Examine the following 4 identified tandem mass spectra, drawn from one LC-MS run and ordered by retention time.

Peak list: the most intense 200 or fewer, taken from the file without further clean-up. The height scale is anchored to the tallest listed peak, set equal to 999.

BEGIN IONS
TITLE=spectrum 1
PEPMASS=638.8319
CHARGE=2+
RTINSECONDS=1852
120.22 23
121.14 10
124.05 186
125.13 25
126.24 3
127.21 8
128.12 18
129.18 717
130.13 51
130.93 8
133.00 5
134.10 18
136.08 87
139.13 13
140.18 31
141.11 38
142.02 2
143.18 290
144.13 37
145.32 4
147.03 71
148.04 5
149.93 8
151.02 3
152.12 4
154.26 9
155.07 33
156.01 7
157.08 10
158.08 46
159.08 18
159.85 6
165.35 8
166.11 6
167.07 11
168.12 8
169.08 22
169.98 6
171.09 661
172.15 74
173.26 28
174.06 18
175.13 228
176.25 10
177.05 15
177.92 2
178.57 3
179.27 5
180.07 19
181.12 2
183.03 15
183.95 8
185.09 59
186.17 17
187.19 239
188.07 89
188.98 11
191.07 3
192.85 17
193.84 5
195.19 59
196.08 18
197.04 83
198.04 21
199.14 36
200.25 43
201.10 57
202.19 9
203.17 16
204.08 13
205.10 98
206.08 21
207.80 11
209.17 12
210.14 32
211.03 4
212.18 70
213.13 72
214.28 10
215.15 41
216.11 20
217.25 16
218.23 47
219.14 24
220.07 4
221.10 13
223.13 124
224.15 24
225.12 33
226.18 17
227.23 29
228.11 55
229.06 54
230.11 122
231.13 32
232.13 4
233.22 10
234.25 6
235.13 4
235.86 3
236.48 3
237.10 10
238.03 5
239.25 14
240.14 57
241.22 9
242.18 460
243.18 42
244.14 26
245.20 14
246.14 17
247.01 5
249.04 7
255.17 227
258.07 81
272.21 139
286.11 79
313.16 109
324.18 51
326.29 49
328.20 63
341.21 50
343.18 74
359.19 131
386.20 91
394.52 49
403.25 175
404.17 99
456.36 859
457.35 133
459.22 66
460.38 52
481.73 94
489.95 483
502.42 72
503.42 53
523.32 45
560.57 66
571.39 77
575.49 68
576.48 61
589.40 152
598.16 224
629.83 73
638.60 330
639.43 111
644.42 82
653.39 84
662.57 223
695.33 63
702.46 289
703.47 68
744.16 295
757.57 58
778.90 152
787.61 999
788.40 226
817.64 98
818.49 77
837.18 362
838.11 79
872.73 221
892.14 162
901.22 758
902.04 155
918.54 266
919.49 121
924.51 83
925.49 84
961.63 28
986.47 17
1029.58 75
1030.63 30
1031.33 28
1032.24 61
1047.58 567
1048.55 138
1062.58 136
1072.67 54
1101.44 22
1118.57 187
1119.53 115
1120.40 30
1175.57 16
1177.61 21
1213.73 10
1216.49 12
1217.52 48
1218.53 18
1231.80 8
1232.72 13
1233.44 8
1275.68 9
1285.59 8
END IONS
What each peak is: 175.13 is y(1), 403.25 is y(3), 502.42 is y(4), 589.40 is y(5), 702.46 is y(6), 918.54 is y(8), 1047.58 is y(9), 230.11 is b(2), 359.19 is b(3), 386.20 is y(3)-NH3, 571.39 is y(5)-H2O, 1029.58 is y(9)-H2O, 212.18 is b(2)-H2O, 213.13 is b(2)-NH3, 341.21 is b(3)-H2O, 703.47 is y(6) M+1, 919.49 is y(8) M+1, 1048.55 is y(9) M+1
Hits: {"TKETDLSVPMR": 0.98}

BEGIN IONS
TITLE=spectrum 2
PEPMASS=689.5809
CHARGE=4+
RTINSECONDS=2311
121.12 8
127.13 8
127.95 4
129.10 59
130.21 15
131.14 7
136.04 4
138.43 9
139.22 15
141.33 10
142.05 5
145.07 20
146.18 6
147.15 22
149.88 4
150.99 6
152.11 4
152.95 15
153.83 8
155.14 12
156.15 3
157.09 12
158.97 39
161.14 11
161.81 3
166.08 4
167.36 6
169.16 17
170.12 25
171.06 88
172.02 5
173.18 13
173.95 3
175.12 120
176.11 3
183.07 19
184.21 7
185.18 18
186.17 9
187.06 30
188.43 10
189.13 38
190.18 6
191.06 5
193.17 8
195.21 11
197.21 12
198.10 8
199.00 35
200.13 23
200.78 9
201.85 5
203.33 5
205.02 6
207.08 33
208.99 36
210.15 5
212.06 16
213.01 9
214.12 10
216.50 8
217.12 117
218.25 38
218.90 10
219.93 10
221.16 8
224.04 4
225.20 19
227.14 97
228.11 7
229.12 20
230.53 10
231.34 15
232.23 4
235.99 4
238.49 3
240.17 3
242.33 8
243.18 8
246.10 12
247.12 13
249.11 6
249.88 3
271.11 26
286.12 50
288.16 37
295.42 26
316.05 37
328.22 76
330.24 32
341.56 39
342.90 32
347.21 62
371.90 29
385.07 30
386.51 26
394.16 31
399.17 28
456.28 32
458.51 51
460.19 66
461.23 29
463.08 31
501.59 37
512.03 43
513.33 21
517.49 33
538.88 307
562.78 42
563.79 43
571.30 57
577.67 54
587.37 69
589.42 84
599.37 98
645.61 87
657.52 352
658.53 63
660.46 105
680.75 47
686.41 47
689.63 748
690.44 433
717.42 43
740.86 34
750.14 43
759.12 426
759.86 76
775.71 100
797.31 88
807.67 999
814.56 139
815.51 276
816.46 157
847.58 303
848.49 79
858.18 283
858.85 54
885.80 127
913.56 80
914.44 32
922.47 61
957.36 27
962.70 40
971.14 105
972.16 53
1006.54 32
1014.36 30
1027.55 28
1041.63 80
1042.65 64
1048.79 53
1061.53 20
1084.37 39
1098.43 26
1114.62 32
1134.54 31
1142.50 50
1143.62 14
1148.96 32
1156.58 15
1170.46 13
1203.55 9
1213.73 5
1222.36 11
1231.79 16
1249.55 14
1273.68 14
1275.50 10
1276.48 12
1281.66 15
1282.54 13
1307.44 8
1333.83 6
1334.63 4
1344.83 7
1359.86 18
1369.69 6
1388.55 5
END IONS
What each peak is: 175.12 is y(1), 347.21 is y(3), 589.42 is y(5), 660.46 is y(6), 1134.54 is y(10), 759.12 is y(13)(2+), 807.67 is y(14)(2+), 538.88 is y(14)(3+), 858.18 is y(15)(2+), 922.47 is y(16)(2+), 971.14 is y(17)(2+), 885.80 is y(23)(3+), 217.12 is b(2), 587.37 is b(5), 686.41 is b(6), 815.51 is b(7), 1041.63 is b(9), 330.24 is y(3)-NH3, 913.56 is y(16)-H2O(2+), 189.13 is a(2), 288.16 is a(3), 1114.62 is a(10), 775.71 is y(20)(3+) or y(7), 816.46 is b(7) M+1, 1042.65 is b(9) M+1
Hits: {"TDVDRVEPETPPEREETDAELTAR": 0.99}

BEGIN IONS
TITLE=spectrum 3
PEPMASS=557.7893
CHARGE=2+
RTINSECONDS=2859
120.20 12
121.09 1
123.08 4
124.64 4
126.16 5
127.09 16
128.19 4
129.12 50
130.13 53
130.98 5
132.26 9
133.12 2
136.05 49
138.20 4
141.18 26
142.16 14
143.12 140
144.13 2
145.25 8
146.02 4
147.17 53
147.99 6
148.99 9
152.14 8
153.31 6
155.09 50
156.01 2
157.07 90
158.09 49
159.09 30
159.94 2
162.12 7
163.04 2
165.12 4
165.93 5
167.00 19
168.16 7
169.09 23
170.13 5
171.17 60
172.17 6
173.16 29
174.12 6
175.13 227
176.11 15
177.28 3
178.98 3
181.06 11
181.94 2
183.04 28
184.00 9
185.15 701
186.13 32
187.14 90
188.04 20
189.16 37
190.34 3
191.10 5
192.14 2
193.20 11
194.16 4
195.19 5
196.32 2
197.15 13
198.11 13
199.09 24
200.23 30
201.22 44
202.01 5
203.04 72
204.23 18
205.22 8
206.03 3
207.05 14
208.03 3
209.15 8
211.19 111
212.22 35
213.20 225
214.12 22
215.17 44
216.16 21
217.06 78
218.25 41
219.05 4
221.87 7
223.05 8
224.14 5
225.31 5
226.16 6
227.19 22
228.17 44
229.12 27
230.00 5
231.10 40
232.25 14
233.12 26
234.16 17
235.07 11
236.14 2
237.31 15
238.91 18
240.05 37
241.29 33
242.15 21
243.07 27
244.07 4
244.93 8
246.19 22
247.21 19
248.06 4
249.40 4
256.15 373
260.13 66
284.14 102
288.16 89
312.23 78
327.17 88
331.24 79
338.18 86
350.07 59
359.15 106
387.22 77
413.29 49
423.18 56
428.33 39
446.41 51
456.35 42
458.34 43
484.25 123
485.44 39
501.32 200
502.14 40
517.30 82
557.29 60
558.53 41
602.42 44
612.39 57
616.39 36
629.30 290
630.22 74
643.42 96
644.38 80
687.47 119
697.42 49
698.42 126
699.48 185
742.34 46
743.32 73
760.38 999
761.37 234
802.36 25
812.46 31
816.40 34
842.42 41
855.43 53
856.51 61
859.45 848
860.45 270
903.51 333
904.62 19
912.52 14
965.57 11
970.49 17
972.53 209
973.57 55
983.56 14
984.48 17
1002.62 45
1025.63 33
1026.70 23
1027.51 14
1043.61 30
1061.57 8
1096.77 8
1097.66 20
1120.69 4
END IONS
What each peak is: 175.13 is y(1), 338.18 is y(2), 501.32 is y(3), 629.30 is y(4), 760.38 is y(5), 859.45 is y(6), 972.53 is y(7), 1043.61 is y(8), 143.12 is b(2), 256.15 is b(3), 157.07 is y(1)-H2O, 484.25 is y(3)-NH3, 612.39 is y(4)-NH3, 743.32 is y(5)-NH3, 842.42 is y(6)-NH3, 228.17 is a(3), 458.34 is a(5), 136.05 is imm. Y, 485.44 is y(3)-NH3 M+1, 502.14 is y(3) M+1, 630.22 is y(4) M+1, 761.37 is y(5) M+1, 860.45 is y(6) M+1, 973.57 is y(7) M+1
Hits: {"AAIVMQYYR": 0.99}

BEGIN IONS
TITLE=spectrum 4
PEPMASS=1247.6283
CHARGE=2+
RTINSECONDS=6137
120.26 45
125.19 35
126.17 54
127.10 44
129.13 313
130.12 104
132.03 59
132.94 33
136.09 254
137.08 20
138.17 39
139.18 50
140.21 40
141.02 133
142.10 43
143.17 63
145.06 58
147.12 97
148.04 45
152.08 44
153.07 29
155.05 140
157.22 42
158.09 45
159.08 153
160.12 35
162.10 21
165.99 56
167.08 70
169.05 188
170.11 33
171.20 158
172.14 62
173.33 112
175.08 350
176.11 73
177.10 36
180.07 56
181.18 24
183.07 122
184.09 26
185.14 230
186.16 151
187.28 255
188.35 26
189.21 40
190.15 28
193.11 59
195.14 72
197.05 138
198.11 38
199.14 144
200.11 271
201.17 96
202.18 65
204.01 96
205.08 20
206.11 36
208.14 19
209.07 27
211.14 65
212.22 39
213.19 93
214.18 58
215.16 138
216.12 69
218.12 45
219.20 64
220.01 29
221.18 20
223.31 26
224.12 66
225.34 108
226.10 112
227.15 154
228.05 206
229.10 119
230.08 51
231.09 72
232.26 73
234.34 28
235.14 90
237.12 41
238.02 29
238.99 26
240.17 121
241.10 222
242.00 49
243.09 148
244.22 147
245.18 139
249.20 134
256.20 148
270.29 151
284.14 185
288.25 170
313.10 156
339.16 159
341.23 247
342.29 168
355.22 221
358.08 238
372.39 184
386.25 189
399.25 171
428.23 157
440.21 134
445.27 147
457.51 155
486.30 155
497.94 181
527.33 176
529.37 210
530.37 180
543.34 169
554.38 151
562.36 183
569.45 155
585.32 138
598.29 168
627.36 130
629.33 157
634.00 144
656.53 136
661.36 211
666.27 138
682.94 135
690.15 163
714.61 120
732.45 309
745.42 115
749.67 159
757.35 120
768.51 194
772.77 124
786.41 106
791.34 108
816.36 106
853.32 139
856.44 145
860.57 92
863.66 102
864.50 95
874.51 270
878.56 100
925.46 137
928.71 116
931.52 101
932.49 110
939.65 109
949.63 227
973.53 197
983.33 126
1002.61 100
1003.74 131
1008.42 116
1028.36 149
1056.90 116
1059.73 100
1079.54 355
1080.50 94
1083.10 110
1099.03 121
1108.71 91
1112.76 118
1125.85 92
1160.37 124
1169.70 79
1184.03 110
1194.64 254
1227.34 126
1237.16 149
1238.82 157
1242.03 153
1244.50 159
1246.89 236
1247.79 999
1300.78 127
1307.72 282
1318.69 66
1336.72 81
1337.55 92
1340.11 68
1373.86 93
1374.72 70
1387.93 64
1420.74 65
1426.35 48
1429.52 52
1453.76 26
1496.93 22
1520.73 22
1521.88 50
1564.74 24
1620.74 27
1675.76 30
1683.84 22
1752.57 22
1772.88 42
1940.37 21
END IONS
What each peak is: 175.08 is y(1), 562.36 is y(5), 661.36 is y(6), 732.45 is y(7), 1008.42 is y(9), 1079.54 is y(10), 1194.64 is y(11), 1307.72 is y(12), 1420.74 is y(13), 1521.88 is y(14), 1620.74 is y(15), 939.65 is y(17)(2+), 1083.10 is y(20)(2+), 215.16 is b(2), 745.42 is b(7), 874.51 is b(8), 973.53 is b(9), 1300.78 is b(12), 157.22 is y(1)-H2O, 158.09 is y(1)-NH3, 256.20 is y(2)-H2O, 856.44 is b(8)-H2O, 1169.70 is b(11)-H2O, 187.28 is a(2), 1238.82 is precursor-H2O(2+), 120.26 is imm. F, 1080.50 is y(10) M+1
Hits: {"LTDGTEKEVTIIDAFEAVGAC(+57.02)VR": 0.99}

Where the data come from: The biological source of the sample is Mycolicibacterium smegmatis. Conditions of this sample: material: whole cells; medium: Middlebrook 7H9; time: mid-exponential phase (OD600 0.8); genotype: wild type. enzyme=trypsin. The mass spectrometer used for acquisition was Orbitrap Fusion. Fragment m/z values are accurate only to about 0.5.